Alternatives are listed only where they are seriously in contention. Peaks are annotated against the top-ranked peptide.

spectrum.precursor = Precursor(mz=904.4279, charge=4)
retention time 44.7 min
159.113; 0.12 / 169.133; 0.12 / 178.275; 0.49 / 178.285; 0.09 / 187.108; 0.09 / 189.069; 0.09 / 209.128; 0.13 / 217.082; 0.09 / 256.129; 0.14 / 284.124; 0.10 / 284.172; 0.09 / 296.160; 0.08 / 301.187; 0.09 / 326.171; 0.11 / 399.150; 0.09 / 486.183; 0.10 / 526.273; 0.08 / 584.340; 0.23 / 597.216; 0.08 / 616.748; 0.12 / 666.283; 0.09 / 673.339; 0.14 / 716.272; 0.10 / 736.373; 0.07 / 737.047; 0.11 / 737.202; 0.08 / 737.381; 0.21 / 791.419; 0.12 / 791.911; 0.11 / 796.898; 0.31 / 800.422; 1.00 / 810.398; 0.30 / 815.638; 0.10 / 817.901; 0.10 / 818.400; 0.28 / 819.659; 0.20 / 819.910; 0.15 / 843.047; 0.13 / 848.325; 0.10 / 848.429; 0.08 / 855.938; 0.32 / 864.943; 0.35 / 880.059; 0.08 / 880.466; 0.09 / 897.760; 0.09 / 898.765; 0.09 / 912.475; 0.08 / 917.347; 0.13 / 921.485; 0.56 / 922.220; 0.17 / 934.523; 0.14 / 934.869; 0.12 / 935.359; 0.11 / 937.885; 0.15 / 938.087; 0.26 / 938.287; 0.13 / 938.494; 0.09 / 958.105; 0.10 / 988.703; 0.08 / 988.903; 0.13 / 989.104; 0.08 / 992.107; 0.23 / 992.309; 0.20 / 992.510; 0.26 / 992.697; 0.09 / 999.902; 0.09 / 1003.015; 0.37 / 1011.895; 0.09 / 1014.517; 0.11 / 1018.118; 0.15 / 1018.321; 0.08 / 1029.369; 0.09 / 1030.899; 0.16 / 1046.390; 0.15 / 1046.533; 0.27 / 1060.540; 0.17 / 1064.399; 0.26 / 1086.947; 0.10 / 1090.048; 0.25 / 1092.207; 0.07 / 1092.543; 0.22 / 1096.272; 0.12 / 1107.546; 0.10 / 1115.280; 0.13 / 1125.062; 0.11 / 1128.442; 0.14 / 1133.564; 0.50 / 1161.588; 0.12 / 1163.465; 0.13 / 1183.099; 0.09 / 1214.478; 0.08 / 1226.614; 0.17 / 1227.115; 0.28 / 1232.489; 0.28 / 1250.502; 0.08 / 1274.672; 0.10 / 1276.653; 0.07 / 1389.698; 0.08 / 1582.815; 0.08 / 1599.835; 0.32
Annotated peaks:
m/z 800.422: y13++
m/z 921.485: y15++
m/z 1133.564: y19++
m/z 1003.015: y16++
m/z 864.943: y14++
m/z 855.938: y14-H2O++
m/z 1599.835: y13
m/z 810.398: y6
m/z 1227.115: y21++ iso1
m/z 1232.489: b12-H2O
m/z 1046.533: y17++
m/z 1064.399: b10
m/z 1090.048: y18++
m/z 1060.540: y8
m/z 1226.614: y21++
m/z 1046.390: b10-H2O
m/z 673.339: y5
m/z 1163.465: b11
m/z 917.347: b9-H2O
m/z 1161.588: y9
m/z 791.419: y13-H2O++
m/z 159.113: int VS-CO
m/z 791.911: y13-NH3++
m/z 326.171: int PLD
m/z 935.359: b9
m/z 1274.672: y10
m/z 716.272: b7-H2O
m/z 848.325: b8
m/z 486.183: b5-H2O
m/z 284.124: b3-H2O
m/z 217.082: int TD
m/z 284.172: y2
m/z 1183.099: y20++
m/z 187.108: int VS
m/z 399.150: b4-H2O
m/z 1389.698: y11
m/z 526.273: y4
m/z 912.475: y15-H2O++
m/z 1250.502: b12
m/z 1582.815: y13-NH3
Proposed sequence: EATDSETNSEVSVSSSYLEPLDLTHIHFNQHK (almost certain)
Elemental formula: C155H236N42O58 | Error: +0.5 ppm | Matched intensity: 50% | Bond coverage: 20 of 31 | Protein match: WD repeat and coiled-coil-containing protein (WDCP, Q9H6R7) | Location: 263-294 | Species: Homo sapiens | Order not shown by the fragments: E1-N8, P20-L21, H25-I26, N29-Q30, H31-K32

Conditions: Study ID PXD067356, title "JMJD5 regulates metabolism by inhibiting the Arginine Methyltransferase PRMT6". Species in the dataset: Homo sapiens and Mus musculus. Conditions of this sample: genotype: JMJD5 wild type. Proteolysis was carried out with trypsin. The instrument was Orbitrap Fusion Lumos, and the fragmentation method was HCD.